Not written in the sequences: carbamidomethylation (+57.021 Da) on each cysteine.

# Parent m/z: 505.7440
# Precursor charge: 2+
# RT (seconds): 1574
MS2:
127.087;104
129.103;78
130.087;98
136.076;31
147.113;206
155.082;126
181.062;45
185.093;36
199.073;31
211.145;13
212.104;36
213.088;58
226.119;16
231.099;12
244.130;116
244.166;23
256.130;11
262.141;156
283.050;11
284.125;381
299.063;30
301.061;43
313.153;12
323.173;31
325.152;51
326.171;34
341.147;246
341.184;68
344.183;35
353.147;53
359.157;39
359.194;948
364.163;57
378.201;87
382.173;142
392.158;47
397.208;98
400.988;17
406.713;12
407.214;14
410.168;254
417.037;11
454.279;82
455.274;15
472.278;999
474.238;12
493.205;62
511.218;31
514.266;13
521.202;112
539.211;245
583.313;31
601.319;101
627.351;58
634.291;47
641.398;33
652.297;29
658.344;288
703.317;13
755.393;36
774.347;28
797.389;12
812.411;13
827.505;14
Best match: (pyro)-QSGPGELPDK (99%)
Modified residues: cyclisation to pyroglutamate on the N-terminus | Observed mass: 1009.473 Da | Order not fixed by the main ion series: Q1-S2
Peaks accounted for:
ion	m/z
y4	472.278
y3	359.194
internal PGE	284.125
y6	658.344
b5	410.168
internal GPGE	341.147
b6	539.211
y1	147.113
y2	262.141
a5	382.173
internal GP	155.082
y2-H2O	244.130
b6-H2O	521.202
internal GP-CO	127.087
y5	601.319
y1-NH3	130.087
internal PGEL	397.208
y7++	378.201
y1-H2O	129.103
y3-H2O	341.184
internal PD	213.088
b4	353.147
a4	325.152
b7-H2O	634.291
b5-H2O	392.158
b2-H2O	181.062
y7	755.393
internal GPG	212.104
internal PD-CO	185.093
internal LPD	326.171
a6	511.218
y5-H2O	583.313
b2	199.073
b7	652.297
internal LP	211.145
y8	812.411
y8++	406.713

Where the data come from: The sample derives from Homo sapiens. Proteins were cut into peptides with trypsin. Fragmentation technique: HCD.